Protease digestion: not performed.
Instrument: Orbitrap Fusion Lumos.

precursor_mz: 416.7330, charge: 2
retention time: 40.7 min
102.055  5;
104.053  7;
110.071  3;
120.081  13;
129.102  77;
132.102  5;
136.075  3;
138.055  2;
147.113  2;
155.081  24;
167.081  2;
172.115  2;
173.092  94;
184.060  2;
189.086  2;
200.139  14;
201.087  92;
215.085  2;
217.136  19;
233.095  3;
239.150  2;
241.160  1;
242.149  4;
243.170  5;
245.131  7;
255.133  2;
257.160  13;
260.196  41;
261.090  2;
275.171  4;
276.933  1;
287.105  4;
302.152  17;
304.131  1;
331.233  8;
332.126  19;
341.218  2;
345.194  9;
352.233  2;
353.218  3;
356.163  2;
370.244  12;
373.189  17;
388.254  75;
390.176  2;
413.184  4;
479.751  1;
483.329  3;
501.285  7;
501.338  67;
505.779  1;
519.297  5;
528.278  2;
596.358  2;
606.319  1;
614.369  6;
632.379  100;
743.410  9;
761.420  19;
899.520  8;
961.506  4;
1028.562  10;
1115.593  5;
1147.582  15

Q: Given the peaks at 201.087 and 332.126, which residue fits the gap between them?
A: Gap of 131.039 observed, consistent with residue mass 131.040 for methionine (M).

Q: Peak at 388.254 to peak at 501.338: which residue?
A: The difference is 113.084, which corresponds to leucine or isoleucine (L/I), residue mass 113.084.

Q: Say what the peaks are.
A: 132.102 y1 +I | 260.196 y2 +K | 331.233 y3 +A | 388.254 y4 +G | 501.338 y5 +L | 632.379 y6 +M | 761.420 y7 +E | 201.087 b2 +AE | 332.126 b3 +M | 243.170 y2-NH3 | 370.244 y4-H2O | 743.410 y7-H2O | 173.092 a2 | 304.131 a3 | 200.139 int. AK | 217.136 int. ML-CO | 233.095 int. EM-CO | 242.149 int. LGA | 245.131 int. ML | 257.160 int. GAK | 261.090 int. EM | 302.152 int. MLG | 373.189 int. MLGA | 102.055 Imm-E | 104.053 Imm-M

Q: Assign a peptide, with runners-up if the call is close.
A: AEMLGAKI (high, 98%)

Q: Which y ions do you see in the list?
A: y1, y2, y3, y4, y5, y6 and y7.

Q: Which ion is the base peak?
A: That's y6 at m/z 632.379, in other words the last 6 residues (MLGAKI), charge 1+.

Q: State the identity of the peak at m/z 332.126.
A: The peak at m/z 332.126 is the ion b3, which here means the first 3 residues (AEM), charge 1+.

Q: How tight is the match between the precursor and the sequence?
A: The computed m/z is 416.7335; the error is therefore -1.2 ppm.